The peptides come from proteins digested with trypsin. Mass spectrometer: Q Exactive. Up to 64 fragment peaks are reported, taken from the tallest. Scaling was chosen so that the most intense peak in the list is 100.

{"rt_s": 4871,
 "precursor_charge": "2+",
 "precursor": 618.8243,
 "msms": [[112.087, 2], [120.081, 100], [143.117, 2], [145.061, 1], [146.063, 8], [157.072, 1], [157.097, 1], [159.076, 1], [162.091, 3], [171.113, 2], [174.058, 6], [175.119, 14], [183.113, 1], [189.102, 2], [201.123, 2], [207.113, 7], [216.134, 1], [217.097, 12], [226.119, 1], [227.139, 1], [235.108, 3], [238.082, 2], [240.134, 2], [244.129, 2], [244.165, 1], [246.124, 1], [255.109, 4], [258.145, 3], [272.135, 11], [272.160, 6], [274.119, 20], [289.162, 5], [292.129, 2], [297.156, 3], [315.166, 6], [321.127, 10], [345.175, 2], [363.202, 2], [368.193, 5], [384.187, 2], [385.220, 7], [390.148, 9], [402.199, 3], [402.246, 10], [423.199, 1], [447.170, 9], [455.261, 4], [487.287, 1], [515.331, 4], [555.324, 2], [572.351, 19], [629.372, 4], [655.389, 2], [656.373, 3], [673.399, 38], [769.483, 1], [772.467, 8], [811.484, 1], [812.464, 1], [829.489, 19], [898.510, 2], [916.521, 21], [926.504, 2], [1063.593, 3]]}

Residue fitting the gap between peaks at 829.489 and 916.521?
Observed 87.032, residue mass 87.032, matched to serine (S).

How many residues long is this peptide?
11 residues in total.

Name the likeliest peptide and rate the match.
- [Acetyl]-MFSGVTGILNR (confidence 0.99)

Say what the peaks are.
Imm-R-NH3: 112.087
Imm-F: 120.081
int GI-CO: 143.117
int SG: 145.061
a1: 146.063
int GV: 157.097
int TG: 159.076
int GI: 171.113
b1: 174.058
y1: 175.119
int VT-H2O: 183.113
int VT: 201.123
int FS-CO: 207.113
int FS-H2O: 217.097
int SGV-H2O: 226.119
int FS: 235.108
int GVT-H2O: 240.134
int SGV: 244.129
int GVT: 258.145
y2-NH3: 272.135
int TGI: 272.160
int FSG-H2O: 274.119
y2: 289.162
int FSG: 292.129
int GVTG: 315.166
b2: 321.127
int SGVT: 345.175
y3-NH3: 385.220
b3-H2O: 390.148
y3: 402.246
b4-H2O: 447.170
y4: 515.331
y5-NH3: 555.324
y5: 572.351
y6-H2O: 655.389
y6-NH3: 656.373
y6: 673.399
y7: 772.467
y8-H2O: 811.484
y8-NH3: 812.464
y8: 829.489
y9-H2O: 898.510
y9: 916.521
y10: 1063.593

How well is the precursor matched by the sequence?
The error is +0.6 ppm, given a calculated m/z of 618.8239.

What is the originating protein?
Seed linoleate 9S-lipoxygenase-3 (LOX1.3, P09918, Pisum sativum), residues 1 to 11 (not unique: other genes encoding it, 1).